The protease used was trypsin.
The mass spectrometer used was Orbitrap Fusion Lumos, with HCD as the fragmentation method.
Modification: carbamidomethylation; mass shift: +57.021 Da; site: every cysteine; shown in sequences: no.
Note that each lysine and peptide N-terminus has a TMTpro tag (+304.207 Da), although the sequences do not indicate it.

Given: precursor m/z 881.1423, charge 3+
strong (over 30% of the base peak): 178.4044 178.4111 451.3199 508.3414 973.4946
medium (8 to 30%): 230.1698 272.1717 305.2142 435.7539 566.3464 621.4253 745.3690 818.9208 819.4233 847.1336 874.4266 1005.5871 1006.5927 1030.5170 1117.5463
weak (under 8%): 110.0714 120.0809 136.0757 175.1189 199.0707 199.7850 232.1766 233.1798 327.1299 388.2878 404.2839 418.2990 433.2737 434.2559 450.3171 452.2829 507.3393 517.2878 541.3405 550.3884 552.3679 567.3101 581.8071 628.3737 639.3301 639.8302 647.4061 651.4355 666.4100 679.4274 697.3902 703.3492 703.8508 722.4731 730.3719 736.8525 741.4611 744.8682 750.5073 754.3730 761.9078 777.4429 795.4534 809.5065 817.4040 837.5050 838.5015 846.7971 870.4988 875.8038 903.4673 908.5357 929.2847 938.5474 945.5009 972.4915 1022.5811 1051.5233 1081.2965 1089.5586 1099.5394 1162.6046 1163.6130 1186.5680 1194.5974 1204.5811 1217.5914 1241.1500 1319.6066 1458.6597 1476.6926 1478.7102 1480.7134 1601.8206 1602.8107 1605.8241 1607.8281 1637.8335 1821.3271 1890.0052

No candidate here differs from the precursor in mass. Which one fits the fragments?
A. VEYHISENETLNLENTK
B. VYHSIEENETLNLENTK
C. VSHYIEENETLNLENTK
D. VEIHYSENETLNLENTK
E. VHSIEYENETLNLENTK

E: VHSIEYENETLNLENTK. The b and y ions that match come to 12 for A, 11 for B, 12 for C, 11 for D and 16 for E.

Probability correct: 0.90
Annotated peaks: 451.3199 is y1+, 552.3679 is y2+, 666.4100 is y3+, 795.4534 is y4+, 908.5357 is y5+, 1022.5811 is y6+, 404.2839 is b1+, 541.3405 is b2+, 628.3737 is b3+, 741.4611 is b4+, 870.4988 is b5+, 435.7539 is b5++, 517.2878 is b6++, 1162.6046 is b7+, 581.8071 is b7++, 703.3492 is b9++, 777.4429 is y4-H2O+, 744.8682 is b10-H2O++, 1601.8206 is b11-H2O+, 1602.8107 is b11-NH3+, 110.0714 is immonium H, 136.0757 is immonium Y, 305.2142 is tag ion, 703.8508 is b9++ isotope